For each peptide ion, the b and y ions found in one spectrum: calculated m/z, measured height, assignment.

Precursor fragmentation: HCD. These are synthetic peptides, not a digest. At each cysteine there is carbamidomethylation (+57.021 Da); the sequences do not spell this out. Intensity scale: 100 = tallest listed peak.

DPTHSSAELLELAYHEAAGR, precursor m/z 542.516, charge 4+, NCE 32
175.119, 11 y1
213.087, 8 b2
232.140, 6 y2
303.178, 8 y3
320.662, 49 y6^2+
348.651, 7 b7^2+
374.215, 25 y4
402.193, 40 y7^2+
410.547, 6 y11^3+
413.172, 18 b8^2+
437.712, 51 y8^2+
451.194, 8 b4
469.714, 15 b9^2+
494.254, 88 y9^2+
503.257, 51 y5
526.256, 9 b10^2+
538.226, 8 b5
558.775, 100 y10^2+
615.317, 86 y11^2+
625.258, 9 b6
640.316, 59 y6
671.859, 13 y12^2+
696.295, 20 b7
803.379, 29 y7
825.337, 95 b8
874.417, 28 y8
938.421, 57 b9
987.501, 13 y9
1051.505, 3 b10
1116.543, 5 y10
1180.548, 5 b11

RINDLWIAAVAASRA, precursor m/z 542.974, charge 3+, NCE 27
159.092, 21 Imm-W
246.156, 4 y2
287.669, 11 y6^2+
323.188, 3 y7^2+
333.188, 15 y3
399.716, 24 b6^2+
404.225, 55 y4
456.259, 50 b7^2+
475.262, 100 y5
491.777, 61 b8^2+
499.262, 8 b4
527.296, 32 b9^2+
574.331, 53 y6
576.830, 9 b10^2+
612.346, 41 b5
612.348, 41 b11^2+
645.368, 56 y7
716.405, 62 y8
769.434, 4 b14^2+
798.426, 98 b6
829.489, 12 y9
911.510, 28 b7
982.547, 16 b8
1053.584, 30 b9

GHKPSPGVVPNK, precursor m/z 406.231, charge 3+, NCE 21
147.113, 18 y1
179.608, 5 y3^2+
195.088, 30 b2
229.142, 8 y4^2+
254.137, 5 b5^2+
302.664, 33 b6^2+
323.183, 21 b3
331.174, 14 b7^2+
355.713, 100 y7^2+
358.208, 81 y3
380.709, 75 b8^2+
430.243, 57 b9^2+
447.756, 10 y9^2+
457.277, 43 y4
478.769, 8 b10^2+
507.267, 24 b5
511.803, 47 y10^2+
535.791, 18 b11^2+
556.345, 15 y5
613.367, 35 y6
710.420, 13 y7
760.410, 17 b8
859.478, 14 b9

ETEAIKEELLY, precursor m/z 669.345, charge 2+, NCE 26
182.081, 100 y1
231.098, 12 b2
295.165, 51 y2
360.140, 7 b3
408.249, 1 y3
431.177, 17 b4
465.724, 6 b8^2+
522.266, 13 b9^2+
537.292, 1 y4
544.261, 15 b5
554.300, 1 y9^2+
578.808, 5 b10^2+
604.824, 1 y10^2+
672.356, 1 b6
794.429, 17 y6
801.399, 2 b7
907.513, 9 y7
930.441, 17 b8
978.551, 7 y8
1043.526, 52 b9
1107.593, 7 y9
1156.610, 17 b10
1208.641, 1 y10

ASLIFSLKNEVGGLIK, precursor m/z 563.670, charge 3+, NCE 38
147.113, 57 y1
159.076, 33 b2
244.166, 1 y5^2+
260.197, 46 y2
272.160, 26 b3
373.281, 6 y3
385.245, 5 b4
430.302, 15 y4
479.290, 31 y9^2+
487.324, 69 y5
532.313, 1 b5
535.832, 14 y10^2+
579.348, 32 y11^2+
586.392, 41 y6
652.882, 62 y12^2+
709.424, 22 y13^2+
715.435, 27 y7
765.966, 6 y14^2+
809.482, 6 y15^2+
829.478, 100 y8
957.573, 57 y9
974.567, 2 b9
1070.657, 16 y10
1103.609, 3 b10
1157.689, 30 y11
1304.757, 16 y12
1417.841, 1 y13

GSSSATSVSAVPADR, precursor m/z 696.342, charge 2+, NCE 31
145.061, 3 b2
175.119, 18 y1
232.093, 1 b3
290.146, 2 y2
361.183, 2 y3
390.162, 4 b5
458.236, 97 y4
491.210, 3 b6
557.304, 21 y5
578.242, 3 b7
628.341, 25 y6
677.310, 2 b8
715.373, 100 y7
764.342, 1 b9
814.442, 35 y8
835.379, 1 b10
901.474, 49 y9
934.448, 1 b11
1002.521, 50 y10
1073.559, 12 y11
1160.591, 3 y12
1247.623, 1 y13

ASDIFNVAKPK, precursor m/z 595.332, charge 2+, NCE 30
147.113, 100 y1
159.076, 37 b2
244.166, 73 y2
274.103, 69 b3
372.261, 23 y3
387.187, 14 b4
402.242, 12 y7^2+
443.298, 19 y4
458.784, 18 y8^2+
516.298, 14 y9^2+
559.814, 21 y10^2+
656.409, 32 y6
803.477, 65 y7
946.499, 16 b9
1031.588, 16 y9

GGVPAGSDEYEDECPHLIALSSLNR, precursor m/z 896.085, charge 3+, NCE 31
175.119, 42 y1
214.119, 13 b3
311.171, 14 b4
382.208, 12 b5
439.230, 13 b6
489.278, 18 y4
562.333, 17 y10^2+
576.310, 34 y5
610.859, 26 y11^2+
689.394, 27 y6
755.396, 35 y13^2+
760.431, 100 y7
812.909, 23 y14^2+
873.515, 86 y8
877.431, 34 y15^2+
958.962, 31 y16^2+
986.599, 41 y9
1023.483, 27 y17^2+
1080.997, 21 y18^2+
1123.658, 14 y10
1124.513, 22 y19^2+
1188.542, 17 y21^2+
1220.711, 57 y11
1509.784, 35 y13

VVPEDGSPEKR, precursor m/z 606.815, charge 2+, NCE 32
175.119, 2 y1
199.144, 5 b2
303.214, 5 y2
337.185, 1 y6^2+
394.698, 2 y7^2+
459.220, 2 y8^2+
507.746, 100 y9^2+
529.309, 5 y4
557.280, 3 y10^2+
597.288, 1 b6
616.341, 1 y5
673.363, 7 y6
788.390, 16 y7
917.432, 8 y8
1014.485, 23 y9

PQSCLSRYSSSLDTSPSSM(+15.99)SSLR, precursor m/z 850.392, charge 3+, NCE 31
175.119, 13 y1
226.119, 55 b2
313.151, 10 b3
440.713, 68 y8^2+
540.251, 9 b9^2+
627.283, 12 b11^2+
683.825, 9 b12^2+
741.338, 63 b13^2+
783.367, 37 y7
791.862, 25 b14^2+
829.398, 12 b7
880.419, 100 y8
967.451, 35 y9
1038.997, 12 y19^2+
1068.499, 29 y10
1162.528, 61 y21^2+
1183.526, 18 y11
1253.558, 13 b11
1481.669, 12 b13

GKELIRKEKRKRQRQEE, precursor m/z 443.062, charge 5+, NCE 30
186.124, 19 b2
315.166, 5 b3
419.909, 100 y9^3+
428.250, 38 b4
477.790, 20 b8^2+
505.622, 7 y11^3+